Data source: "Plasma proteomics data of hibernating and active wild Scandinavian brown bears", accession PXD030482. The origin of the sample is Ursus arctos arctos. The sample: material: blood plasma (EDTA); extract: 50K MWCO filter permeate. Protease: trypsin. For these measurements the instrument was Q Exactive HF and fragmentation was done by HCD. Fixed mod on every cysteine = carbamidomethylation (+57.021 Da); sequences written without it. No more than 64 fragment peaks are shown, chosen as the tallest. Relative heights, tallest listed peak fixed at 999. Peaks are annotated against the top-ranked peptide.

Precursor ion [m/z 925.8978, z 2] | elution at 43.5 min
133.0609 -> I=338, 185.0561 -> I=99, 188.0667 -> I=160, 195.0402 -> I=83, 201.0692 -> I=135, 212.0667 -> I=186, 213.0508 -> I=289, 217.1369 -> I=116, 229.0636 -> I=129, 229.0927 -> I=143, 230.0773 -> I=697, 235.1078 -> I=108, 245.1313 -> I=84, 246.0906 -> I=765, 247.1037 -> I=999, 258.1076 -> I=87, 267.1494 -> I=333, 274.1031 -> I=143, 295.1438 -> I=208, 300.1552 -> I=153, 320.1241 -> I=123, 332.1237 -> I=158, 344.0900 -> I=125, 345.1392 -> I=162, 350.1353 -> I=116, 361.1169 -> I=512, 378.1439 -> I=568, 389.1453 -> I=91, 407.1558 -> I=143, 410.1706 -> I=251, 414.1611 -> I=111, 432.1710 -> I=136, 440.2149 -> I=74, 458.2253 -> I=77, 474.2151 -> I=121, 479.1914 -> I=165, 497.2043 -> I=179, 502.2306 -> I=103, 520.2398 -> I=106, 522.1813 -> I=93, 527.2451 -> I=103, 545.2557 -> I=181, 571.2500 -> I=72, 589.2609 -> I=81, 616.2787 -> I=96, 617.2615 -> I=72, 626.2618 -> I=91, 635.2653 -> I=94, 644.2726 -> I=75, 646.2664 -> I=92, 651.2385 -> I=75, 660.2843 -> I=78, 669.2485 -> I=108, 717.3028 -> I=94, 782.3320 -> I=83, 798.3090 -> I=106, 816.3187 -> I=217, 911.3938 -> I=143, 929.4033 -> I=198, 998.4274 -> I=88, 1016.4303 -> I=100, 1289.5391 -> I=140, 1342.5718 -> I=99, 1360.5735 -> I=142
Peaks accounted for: y1 +N at 133.0609 | y2 +N at 247.1037 | y3 +M at 378.1439 | b2 +FF at 295.1438 | b3 +D at 410.1706 | b4 +S at 497.2043 | b5 +F at 644.2726 | b7 +GD at 816.3187 | b8 +L at 929.4033 | b9 +S at 1016.4303 | b12 +SAD at 1289.5391 | b13 +A at 1360.5735 | y2-H2O at 229.0927 | y2-NH3 at 230.0773 | y3-NH3 at 361.1169 | b4-H2O at 479.1914 | b5-H2O at 626.2618 | b7-H2O at 798.3090 | b8-H2O at 911.3938 | b9-H2O at 998.4274 | a2 at 267.1494 | a5 at 616.2787 | internal IM-CO at 217.1369 | internal SF at 235.1078 | internal IM at 245.1313 | internal MN at 246.0906 | internal ADA at 258.1076 | internal SAD at 274.1031 | internal DAI at 300.1552 | internal FGD at 320.1241 | internal FDS-H2O at 332.1237 | internal SADA at 345.1392 | internal FDS at 350.1353 | internal DSFG at 407.1558
Peptide: FFDSFGDLSSADAIMNN (99%)
PTMs: none | Formula: C81H115N19O29S | Matched intensity: 70% | Backbone bonds with an ion: 12 of 16 | Precursor neutral mass: 1849.781 Da | Termini: one end was not made by the enzyme | Order taken from the database: G6-D7, S10-D12